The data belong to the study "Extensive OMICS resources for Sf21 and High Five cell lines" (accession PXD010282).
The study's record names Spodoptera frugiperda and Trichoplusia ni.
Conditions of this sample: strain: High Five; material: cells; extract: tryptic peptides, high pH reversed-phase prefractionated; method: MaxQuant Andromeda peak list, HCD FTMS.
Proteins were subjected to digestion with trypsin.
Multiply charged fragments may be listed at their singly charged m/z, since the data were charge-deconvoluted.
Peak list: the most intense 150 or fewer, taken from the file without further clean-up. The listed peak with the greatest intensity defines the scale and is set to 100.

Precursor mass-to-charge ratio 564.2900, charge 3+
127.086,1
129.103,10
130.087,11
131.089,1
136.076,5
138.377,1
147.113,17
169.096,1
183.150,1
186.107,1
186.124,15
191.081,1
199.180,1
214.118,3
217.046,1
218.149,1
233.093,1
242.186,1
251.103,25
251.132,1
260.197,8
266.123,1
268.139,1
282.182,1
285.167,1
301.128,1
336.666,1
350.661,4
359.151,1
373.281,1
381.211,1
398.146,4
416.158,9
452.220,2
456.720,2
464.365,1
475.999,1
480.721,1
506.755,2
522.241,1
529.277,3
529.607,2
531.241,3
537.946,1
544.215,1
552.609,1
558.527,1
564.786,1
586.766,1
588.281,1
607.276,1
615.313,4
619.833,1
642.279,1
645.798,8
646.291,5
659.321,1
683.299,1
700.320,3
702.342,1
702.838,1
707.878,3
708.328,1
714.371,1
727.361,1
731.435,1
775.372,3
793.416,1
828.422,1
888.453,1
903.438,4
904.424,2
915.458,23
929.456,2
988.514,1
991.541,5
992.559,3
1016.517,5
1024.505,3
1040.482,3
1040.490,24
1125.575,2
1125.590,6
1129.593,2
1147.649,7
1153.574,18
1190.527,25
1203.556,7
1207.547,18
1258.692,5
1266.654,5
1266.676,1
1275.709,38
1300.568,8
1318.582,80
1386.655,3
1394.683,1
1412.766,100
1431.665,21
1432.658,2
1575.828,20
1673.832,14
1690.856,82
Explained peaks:
| m/z | ion |
|---|---|
| 147.11 | y1 +K |
| 260.20 | y2 +L |
| 373.28 | y3 +L |
| 731.44 | y6 +TEQ |
| 991.54 | y8 +PY |
| 1147.65 | y9 +R |
| 1275.71 | y10 +Q |
| 1412.77 | y11 +H |
| 1575.83 | y12 +Y |
| 416.16 | b3 +DYH |
| 544.22 | b4 +Q |
| 700.32 | b5 +R |
| 350.66 | b5²⁺ |
| 480.72 | b7²⁺ +PY |
| 531.24 | b8²⁺ +T |
| 1190.53 | b9 +E |
| 1318.58 | b10 +Q |
| 1431.67 | b11 +L |
| 129.10 | y1-H2O |
| 130.09 | y1-NH3 |
| 242.19 | y2-H2O |
| 1258.69 | y10-NH3 |
| 398.15 | b3-H2O |
| 522.24 | b8-H2O²⁺ |
| 586.77 | b9-H2O²⁺ |
| 1300.57 | b10-H2O |
| 251.10 | a2 |
| 1690.86 | parent |
| 266.12 | HQ internal |
| 285.17 | QR internal |
| 301.13 | YH internal |
| 136.08 | imm Y |
| 131.09 | y1-NH3 M+1 |
| 1432.66 | b11 M+1 |
Top hit: DYHQRPYTEQLLK [high]
PTMs: none
Chemical formula: C76H115N21O23
Calculated mass: 1689.8475 Da
Mass error: +0.4 ppm
Matched intensity: 69%
Cleavages seen: 11 of 12
Neutral mass: 1689.848 Da